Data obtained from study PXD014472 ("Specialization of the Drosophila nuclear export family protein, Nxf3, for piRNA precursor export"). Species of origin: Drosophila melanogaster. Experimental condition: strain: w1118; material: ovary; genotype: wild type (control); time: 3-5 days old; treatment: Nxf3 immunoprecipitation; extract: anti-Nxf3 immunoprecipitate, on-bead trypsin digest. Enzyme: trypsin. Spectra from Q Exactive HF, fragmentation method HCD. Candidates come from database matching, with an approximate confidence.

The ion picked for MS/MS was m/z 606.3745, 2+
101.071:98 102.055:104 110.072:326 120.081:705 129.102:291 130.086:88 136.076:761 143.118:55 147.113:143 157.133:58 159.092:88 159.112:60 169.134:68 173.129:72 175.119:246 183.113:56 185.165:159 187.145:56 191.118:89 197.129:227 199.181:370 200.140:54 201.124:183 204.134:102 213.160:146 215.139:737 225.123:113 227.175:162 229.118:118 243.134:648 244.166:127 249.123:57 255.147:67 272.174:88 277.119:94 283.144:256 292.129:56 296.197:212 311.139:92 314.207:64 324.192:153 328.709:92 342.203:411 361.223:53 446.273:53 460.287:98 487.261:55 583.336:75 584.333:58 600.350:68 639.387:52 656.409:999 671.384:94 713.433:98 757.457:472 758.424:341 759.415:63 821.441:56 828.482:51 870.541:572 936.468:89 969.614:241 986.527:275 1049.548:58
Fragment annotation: y1 175.119; y3 361.223; y4 460.287; y6 656.409; y6(2+) 328.709; y7 757.457; y8 870.541; y9 969.614; b2 243.134; b3 342.203; y6-NH3 639.387; b2-H2O 225.123; b3-H2O 324.192; a1 102.055; a2 215.139; a3 314.207; int. PV-CO 169.134; int. LV-CO 185.165; int. PV 197.129; int. LV 213.160; int. PVV 296.197
Possible peptides:
* ELVLTPVVVSR (very strong)
Molecular formula: C55H98N14O16
Monoisotopic mass: 1210.7285 Da
Mass error: +4.9 ppm
Intensity explained: 49%
Cleavages seen: 7 of 10
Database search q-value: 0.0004
Measured neutral mass: 1210.734 Da
Another precursor seems to contribute: YFEVILIDTHHSAIR/3 at m/z 605.33, with b2 311.139; y4 446.273; y7 821.441; y8 936.468; y9 1049.548